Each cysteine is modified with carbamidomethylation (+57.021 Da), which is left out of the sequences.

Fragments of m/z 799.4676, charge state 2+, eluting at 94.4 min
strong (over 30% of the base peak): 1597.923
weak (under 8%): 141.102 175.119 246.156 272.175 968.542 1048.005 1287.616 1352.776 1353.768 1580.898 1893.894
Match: RIVELVLESLAEAR (confidence 60%)
Neutral mass: 1596.921 Da
Peak assignments:
* 175.12 = y1
* 246.16 = y2
* 1352.78 = b12
* 1597.92 = precursor

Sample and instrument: The sample was prepared from Drosophila melanogaster. The sample: strain: w1118; material: sperm from seminal vesicles; time: 7 days old; medium: cornmeal medium. Protein cleavage by trypsin. What were the spectra measured on? Q Exactive.